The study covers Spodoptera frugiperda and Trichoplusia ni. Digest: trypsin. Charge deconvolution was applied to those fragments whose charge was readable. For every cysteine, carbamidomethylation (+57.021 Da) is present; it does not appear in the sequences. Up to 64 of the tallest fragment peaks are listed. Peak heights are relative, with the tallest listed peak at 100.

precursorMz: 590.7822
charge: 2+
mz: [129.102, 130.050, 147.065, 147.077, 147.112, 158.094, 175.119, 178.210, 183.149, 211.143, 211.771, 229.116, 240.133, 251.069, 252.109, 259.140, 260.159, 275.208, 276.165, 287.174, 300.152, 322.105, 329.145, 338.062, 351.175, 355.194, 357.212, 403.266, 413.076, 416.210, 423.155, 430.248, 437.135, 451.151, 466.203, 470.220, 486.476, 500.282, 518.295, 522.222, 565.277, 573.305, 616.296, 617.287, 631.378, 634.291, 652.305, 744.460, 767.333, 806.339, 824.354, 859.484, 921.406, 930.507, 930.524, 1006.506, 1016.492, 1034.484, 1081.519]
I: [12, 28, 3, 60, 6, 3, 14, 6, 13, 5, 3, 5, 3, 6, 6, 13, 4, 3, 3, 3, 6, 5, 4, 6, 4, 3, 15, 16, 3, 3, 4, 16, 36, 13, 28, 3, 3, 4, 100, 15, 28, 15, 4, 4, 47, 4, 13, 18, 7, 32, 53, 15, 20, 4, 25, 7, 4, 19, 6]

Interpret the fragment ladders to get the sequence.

Precursor: m/z 590.7822; charge: 2+; neutral mass: 1179.550 Da.

y series, C-terminal residue first, counted from water plus a proton (19.018):
y1 147.077: +128.059 = Q
y2 260.159: +113.082 = L/I
y3 357.212: +97.053 = P
y 616.296: +259.084 = a gap, perhaps C(+57.02) + V, or M + Q
MH+ minus the last y ion: 564.26 = residues left unassigned

For the b series, read from the N-terminus and start from a proton (1.007):
b2 252.109: +251.102 = a gap, perhaps H + N
b3 351.175: +99.066 = V
b4 466.203: +115.028 = D
b5 565.277: +99.074 = V
b6 652.305: +87.028 = S
b7 767.333: +115.028 = perhaps D
b8 824.354: +57.021 = G
b9 921.406: +97.052 = P
b10 1034.484: +113.078 = L/I
Subtracting water and the last b ion from MH+: 128.06 = Q

These singly charged ions give only part of the sequence: <gap 251.102>VDVS<gap 115.028>GPLQ. L stands for leucine or isoleucine, which have the same mass.

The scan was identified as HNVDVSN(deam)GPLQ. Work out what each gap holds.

HN accounts for the 251.102 gap (calc. 251.102).
N(deam) accounts for the 115.028 gap (calc. 115.027).
Total: 1179.552 Da calculated, 1179.550 Da from the precursor.

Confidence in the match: secure
Fragment annotation: y1 at 147.077, y2 at 260.159, y3 at 357.212, y6 at 616.296, b2 at 252.109, b3 at 351.175, b4 at 466.203, b5 at 565.277, b6 at 652.305, b7 at 767.333, b8 at 824.354, b9 at 921.406, b10 at 1034.484, y1-NH3 at 130.050, b6-H2O at 634.291, b8-H2O at 806.339, b10-H2O at 1016.492, internal-PL-CO at 183.149, internal-PL at 211.143, internal-NVD at 329.145